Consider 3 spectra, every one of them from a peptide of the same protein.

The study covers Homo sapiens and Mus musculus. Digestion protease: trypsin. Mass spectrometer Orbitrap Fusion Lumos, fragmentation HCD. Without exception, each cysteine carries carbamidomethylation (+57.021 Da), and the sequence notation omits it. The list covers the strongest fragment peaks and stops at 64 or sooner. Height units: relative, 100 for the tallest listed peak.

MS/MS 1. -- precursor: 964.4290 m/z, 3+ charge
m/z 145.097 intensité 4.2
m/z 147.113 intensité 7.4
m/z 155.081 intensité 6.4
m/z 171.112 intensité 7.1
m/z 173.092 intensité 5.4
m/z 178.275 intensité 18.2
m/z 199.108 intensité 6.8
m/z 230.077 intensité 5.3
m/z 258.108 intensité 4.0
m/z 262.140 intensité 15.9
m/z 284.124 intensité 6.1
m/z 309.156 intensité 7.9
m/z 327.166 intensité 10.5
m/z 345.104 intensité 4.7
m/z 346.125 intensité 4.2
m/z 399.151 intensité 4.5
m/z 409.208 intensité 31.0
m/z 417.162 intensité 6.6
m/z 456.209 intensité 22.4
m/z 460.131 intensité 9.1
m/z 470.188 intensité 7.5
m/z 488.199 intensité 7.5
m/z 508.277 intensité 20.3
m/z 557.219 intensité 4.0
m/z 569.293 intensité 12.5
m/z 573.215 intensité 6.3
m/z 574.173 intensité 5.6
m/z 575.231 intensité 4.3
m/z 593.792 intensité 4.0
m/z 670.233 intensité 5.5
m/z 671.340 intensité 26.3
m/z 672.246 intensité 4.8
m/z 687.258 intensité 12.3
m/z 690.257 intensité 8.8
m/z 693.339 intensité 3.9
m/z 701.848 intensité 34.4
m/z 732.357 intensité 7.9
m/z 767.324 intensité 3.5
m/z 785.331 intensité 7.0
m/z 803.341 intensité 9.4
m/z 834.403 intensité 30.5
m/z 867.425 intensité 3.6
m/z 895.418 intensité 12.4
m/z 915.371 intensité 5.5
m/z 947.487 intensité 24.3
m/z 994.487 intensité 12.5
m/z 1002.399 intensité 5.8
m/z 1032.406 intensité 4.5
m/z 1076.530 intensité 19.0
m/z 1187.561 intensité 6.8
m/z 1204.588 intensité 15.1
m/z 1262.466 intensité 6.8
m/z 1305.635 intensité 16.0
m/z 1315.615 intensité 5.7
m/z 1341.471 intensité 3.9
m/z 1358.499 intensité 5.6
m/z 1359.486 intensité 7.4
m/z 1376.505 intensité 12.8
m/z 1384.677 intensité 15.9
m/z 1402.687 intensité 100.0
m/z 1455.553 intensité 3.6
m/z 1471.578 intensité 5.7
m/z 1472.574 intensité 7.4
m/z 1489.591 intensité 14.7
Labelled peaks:
  145.097 a2
  147.113 y1
  155.081 b2-H2O
  171.112 int PT-CO
  173.092 b2
  199.108 int PT
  230.077 int ND
  258.108 int QE
  262.140 y2
  284.124 b3-H2O
  327.166 y5-H2O^2
  345.104 int NDD
  346.125 int TED
  399.151 b4-H2O
  409.208 y3
  417.162 b4
  456.209 int PTQE
  460.131 int NDDD
  470.188 b5-H2O
  488.199 b5
  508.277 y4
  557.219 b6-H2O
  569.293 int PTQEL
  575.231 b6
  593.792 y9-H2O^2
  671.340 y5
  672.246 b7-H2O
  690.257 b7
  693.339 y11-NH3^2
  701.848 y11^2
  732.357 int PTQELY
  785.331 b8-H2O
  803.341 b8
  834.403 y6
  947.487 y7
  1032.406 b10
  1076.530 y8
  1187.561 y9-NH3
  1204.588 y9
  1262.466 b12
  1305.635 y10
  1358.499 b13-H2O
  1359.486 b13-NH3
  1376.505 b13
  1384.677 y11-H2O
  1402.687 y11
  1471.578 b14-H2O
  1472.574 b14-NH3
  1489.591 b14
Hits:
* ATEDASDLNDDDNLPTQELYYVFDK (99%)

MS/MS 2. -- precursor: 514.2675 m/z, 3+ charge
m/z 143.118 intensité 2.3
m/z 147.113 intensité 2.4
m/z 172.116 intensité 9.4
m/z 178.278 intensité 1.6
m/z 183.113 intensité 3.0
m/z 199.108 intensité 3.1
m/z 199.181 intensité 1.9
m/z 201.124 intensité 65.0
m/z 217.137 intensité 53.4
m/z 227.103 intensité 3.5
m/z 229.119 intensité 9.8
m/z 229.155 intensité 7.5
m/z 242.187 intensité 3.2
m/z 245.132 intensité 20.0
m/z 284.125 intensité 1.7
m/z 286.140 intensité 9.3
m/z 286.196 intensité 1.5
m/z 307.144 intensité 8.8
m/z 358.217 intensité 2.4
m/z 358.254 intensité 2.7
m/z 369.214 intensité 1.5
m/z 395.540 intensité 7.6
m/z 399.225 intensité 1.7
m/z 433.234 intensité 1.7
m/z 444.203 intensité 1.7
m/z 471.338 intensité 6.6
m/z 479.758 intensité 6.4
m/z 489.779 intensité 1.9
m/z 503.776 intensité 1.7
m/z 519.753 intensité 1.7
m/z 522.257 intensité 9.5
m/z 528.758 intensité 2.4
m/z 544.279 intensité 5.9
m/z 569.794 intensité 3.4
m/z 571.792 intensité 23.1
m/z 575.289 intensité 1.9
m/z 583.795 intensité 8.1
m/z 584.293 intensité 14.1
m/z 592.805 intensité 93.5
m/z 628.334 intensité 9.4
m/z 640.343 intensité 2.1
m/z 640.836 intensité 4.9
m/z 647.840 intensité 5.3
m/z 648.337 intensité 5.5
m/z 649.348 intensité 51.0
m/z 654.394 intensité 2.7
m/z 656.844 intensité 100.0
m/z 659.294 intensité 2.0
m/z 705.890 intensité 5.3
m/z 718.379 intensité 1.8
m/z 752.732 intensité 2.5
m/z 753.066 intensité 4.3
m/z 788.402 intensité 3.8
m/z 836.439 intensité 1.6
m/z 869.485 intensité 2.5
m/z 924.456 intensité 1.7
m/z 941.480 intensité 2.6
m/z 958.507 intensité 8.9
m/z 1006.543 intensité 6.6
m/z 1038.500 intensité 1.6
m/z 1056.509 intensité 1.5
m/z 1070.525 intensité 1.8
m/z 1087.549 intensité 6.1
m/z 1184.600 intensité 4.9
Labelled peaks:
  147.113 y1
  201.124 a2
  229.119 b2
  286.140 b3
  307.144 y2
  399.225 b4
  444.203 y3
  522.257 y8^2
  571.792 y9^2
  628.334 y10^2
  647.840 y11-H2O^2
  648.337 y11-NH3^2
  656.844 y11^2
  659.294 y5
Hits:
* DLGLVLRDQSHCK (99%)
Probably co-isolated: MILPEGIQRENNK/3 at m/z 514.61, with b2 245.132, b3 358.217, y6 788.402, y8 958.507, y9 1087.549, y10 1184.600

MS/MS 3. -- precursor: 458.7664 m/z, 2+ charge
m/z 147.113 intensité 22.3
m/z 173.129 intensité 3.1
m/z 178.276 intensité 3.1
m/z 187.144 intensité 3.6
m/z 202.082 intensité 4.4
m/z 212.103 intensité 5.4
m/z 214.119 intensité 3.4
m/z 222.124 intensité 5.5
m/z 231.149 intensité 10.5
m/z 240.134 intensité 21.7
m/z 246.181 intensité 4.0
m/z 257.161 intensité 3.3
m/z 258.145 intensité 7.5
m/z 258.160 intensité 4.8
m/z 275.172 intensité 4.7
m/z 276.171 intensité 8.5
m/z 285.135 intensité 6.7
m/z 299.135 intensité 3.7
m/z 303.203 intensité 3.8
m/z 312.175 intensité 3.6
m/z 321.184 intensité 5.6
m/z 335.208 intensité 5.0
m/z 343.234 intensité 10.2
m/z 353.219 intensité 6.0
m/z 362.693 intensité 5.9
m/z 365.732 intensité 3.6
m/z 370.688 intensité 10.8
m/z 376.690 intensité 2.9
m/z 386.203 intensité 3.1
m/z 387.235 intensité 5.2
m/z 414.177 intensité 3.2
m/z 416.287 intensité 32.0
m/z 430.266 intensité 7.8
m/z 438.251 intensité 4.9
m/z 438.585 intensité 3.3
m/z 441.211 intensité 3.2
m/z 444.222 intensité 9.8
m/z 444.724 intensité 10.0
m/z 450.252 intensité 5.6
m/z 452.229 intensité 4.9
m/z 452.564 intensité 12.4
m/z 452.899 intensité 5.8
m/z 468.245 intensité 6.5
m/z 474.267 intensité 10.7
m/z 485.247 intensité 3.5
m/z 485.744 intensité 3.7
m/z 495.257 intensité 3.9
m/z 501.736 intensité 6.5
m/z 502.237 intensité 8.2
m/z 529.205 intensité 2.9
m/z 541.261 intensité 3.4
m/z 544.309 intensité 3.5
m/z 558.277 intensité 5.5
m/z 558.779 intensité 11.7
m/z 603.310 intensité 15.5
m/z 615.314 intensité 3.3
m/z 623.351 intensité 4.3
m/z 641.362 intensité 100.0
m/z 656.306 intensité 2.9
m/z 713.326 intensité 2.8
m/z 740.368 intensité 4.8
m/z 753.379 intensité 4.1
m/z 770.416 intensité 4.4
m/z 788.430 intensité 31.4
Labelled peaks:
  147.113 y1
  202.082 int NS
  212.103 int PN
  246.181 y2
  258.160 b2-H2O
  276.171 b2
  299.135 int PNS
  321.184 y6^2
  343.234 y3
  386.203 y7-NH3^2
  430.266 y4
  450.252 p-NH3^2
  495.257 int PNSPV
  544.309 y5
  623.351 y6-H2O
  641.362 y6
  770.416 b7
  788.430 y7
Hits:
* KFPNSPVK (99%)

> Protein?
Terminal uridylyltransferase 4 (TUT4, Q5TAX3, Homo sapiens).